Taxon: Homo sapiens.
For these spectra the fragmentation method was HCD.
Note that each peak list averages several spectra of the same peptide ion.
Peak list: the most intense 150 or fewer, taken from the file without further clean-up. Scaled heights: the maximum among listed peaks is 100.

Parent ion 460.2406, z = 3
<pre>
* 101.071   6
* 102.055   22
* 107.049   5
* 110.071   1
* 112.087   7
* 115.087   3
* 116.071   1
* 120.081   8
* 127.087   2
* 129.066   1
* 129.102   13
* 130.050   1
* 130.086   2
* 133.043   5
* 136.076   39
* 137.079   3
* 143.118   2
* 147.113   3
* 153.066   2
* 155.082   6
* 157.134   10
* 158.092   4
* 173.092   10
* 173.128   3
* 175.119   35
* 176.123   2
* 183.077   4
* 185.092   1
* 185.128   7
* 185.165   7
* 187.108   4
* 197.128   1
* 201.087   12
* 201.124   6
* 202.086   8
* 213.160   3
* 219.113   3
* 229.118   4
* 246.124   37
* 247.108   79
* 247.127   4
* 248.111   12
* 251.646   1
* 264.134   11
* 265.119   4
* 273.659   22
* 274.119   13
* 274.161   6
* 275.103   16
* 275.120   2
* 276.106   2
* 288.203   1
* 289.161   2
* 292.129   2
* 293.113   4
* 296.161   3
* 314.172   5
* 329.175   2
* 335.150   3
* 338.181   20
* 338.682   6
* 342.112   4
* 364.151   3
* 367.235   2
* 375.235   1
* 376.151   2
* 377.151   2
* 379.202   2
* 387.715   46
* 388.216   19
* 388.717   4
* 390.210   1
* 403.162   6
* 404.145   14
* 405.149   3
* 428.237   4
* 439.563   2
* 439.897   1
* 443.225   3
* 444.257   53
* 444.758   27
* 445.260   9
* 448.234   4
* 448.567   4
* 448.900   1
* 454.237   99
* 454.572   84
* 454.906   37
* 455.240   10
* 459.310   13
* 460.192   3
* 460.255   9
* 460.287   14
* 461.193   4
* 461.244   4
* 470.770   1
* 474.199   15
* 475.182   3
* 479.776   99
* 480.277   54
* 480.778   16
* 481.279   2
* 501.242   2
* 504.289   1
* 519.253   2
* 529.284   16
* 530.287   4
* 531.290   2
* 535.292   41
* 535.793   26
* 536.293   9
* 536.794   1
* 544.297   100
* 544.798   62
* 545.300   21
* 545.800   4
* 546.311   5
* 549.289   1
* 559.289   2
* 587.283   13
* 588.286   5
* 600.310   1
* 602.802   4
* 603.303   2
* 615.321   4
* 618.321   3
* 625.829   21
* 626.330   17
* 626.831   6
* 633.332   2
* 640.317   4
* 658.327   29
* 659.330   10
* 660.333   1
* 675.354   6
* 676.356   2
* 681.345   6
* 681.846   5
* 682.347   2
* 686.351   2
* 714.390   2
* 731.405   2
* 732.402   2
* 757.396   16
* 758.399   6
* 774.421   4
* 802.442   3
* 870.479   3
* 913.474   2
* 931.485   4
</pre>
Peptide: QYEALVETNRR - secure
Modified residues: none | Formula: C58H95N19O20 | Calculated mass: 1377.7001 Da | Matched intensity: 80% | Order not shown by the fragments: T8-R10
Peak assignments:
101.071 → a1
102.055 → imm(E)
112.087 → imm(R-NH3)
136.076 → imm(Y)
137.079 → imm(Y) 13C
157.134 → internal AL-CO
158.092 → y1-NH3
173.092 → internal EA-CO
175.119 → y1
176.123 → y1 13C
183.077 → internal EA-H2O
185.128 → internal AL
185.165 → internal LV-CO
201.087 → internal EA
201.124 → internal VE-CO
213.160 → internal LV
229.118 → internal VE
264.134 → a2
265.119 → internal YE-CO
273.659 → y4^2
274.119 → b2-H2O
274.161 → y4^2 13C
275.103 → b2-NH3
275.120 → b2-H2O 13C
276.106 → b2-NH3 13C
292.129 → b2
293.113 → internal YE
296.161 → internal EAL-H2O
314.172 → internal EAL
329.175 → y5-H2O^2
338.181 → y5^2
338.682 → y5^2 13C
364.151 → internal YEA
379.202 → y6-NH3^2
387.715 → y6^2
388.216 → y6^2 13C
388.717 → y6^2 13C2
403.162 → b3-H2O
404.145 → b3-NH3
405.149 → b3-NH3 13C
428.237 → y3-NH3
444.257 → y7^2
444.758 → y7^2 13C
445.260 → y7^2 13C2
454.237 → precursor-H2O^3
454.572 → precursor-H2O^3 13C
454.906 → precursor-H2O^3 13C2
455.240 → precursor-H2O^3 13C3
470.770 → y8-H2O^2
474.199 → b4-H2O
475.182 → b4-NH3
479.776 → y8^2
480.277 → y8^2 13C
480.778 → y8^2 13C2
481.279 → y8^2 13C3
501.242 → internal ETNR
529.284 → y4-NH3
530.287 → y4-NH3 13C
531.290 → y4-NH3 13C2
535.292 → y9-H2O^2
535.793 → y9-H2O^2 13C
536.293 → y9-H2O^2 13C2
536.794 → y9-H2O^2 13C3
544.297 → y9^2
544.798 → y9^2 13C
545.300 → y9^2 13C2
545.800 → y9^2 13C3
546.311 → y4
587.283 → b5-H2O
588.286 → b5-H2O 13C
602.802 → b10^2
603.303 → b10^2 13C
625.829 → y10^2
626.330 → y10^2 13C
626.831 → y10^2 13C2
658.327 → y5-NH3
659.330 → y5-NH3 13C
660.333 → y5-NH3 13C2
675.354 → y5
676.356 → y5 13C
686.351 → b6-H2O
757.396 → y6-NH3
758.399 → y6-NH3 13C
774.421 → y6
870.479 → y7-NH3